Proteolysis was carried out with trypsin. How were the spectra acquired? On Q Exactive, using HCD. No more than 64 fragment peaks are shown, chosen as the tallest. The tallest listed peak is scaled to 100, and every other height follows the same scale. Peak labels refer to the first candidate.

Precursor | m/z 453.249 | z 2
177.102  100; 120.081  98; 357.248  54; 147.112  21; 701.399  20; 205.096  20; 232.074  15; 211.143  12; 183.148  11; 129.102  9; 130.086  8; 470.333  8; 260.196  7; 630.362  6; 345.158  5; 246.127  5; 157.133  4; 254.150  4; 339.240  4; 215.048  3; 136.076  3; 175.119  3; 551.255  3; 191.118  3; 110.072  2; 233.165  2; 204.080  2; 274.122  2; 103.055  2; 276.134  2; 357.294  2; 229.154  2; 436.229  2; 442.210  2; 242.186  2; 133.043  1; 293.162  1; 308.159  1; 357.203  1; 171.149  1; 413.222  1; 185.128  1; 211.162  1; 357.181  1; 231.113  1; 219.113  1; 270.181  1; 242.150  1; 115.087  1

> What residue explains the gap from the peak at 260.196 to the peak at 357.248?
Subtraction gives 97.052, which matches the residue mass of proline (P) (97.053).

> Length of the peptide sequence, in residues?
Its length is 8 residues.

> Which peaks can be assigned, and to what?
147.112 is y1 +K, 260.196 is y2 +L, 357.248 is y3 +P, 470.333 is y4 +I, 630.362 is y5 +C(cam), 701.399 is y6 +A, 205.096 is b2 +GF, 276.134 is b3 +A, 129.102 is y1-H2O, 130.086 is y1-NH3, 242.186 is y2-H2O, 339.240 is y3-H2O, 177.102 is a2, 183.148 is int. IP-CO, 191.118 is int. FA-CO, 204.080 is int. AC(cam)-CO, 211.143 is int. IP, 219.113 is int. FA, 232.074 is int. AC(cam), 246.127 is int. C(cam)I-CO, 274.122 is int. C(cam)I, 345.158 is int. AC(cam)I, 442.210 is int. AC(cam)IP, 120.081 is Imm-F, 133.043 is Imm-C(cam)

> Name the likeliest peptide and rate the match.
GFAC(cam)IPLK [99%]

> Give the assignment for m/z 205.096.
Identity of m/z 205.096: b2 - the first 2 residues (GF), charge 1+.

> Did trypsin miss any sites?
It has none.

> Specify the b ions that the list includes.
b2 and b3.